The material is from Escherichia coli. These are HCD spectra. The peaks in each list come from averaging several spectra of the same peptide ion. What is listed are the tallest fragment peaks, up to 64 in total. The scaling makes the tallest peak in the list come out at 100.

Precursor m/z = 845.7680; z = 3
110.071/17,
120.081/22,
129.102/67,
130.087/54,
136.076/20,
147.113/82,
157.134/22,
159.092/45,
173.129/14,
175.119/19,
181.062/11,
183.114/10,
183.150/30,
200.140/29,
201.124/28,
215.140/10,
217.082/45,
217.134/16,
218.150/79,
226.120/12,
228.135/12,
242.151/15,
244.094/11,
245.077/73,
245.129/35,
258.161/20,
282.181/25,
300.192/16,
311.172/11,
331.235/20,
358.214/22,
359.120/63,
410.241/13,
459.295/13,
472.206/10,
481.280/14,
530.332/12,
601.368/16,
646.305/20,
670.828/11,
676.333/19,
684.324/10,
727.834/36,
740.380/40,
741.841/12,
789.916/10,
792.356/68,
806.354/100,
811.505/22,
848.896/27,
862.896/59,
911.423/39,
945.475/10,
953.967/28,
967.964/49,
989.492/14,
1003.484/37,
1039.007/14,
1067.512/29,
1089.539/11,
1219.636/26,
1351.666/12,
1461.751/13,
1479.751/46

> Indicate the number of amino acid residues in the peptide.
Length: 24 residues.

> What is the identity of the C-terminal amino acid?
The residue is lysine (K).

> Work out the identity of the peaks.
147.113 (y1+), 218.150 (y2+), 245.077 (b2+), 129.102 (y1-H2O+), 359.120 (b3+), 130.087 (y1-NH3+), 1479.751 (y15+), 159.092 (immonium W), 217.082 (a2+), 740.380 (y15++), 200.140 (y2-H2O+), 201.124 (y2-NH3+), 282.181 (int. PLA), 811.505 (y9+), 136.076 (immonium Y), 331.235 (y3+), 300.192 (int. TVV), 601.368 (y7+), 242.151 (int. GAL), 481.280 (int. PLAAGA), 410.241 (int. PLAAG), 459.295 (y5+), 1461.751 (y15-H2O+), 226.120 (int. PGA), 530.332 (y6+), 472.206 (b4+), 789.916 (y16++)

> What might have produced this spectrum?
DENITVVWVPGAYELPLAAGALAK plus a potassium ion in place of a proton (+37.956 Da), site not determined (prob. 99%)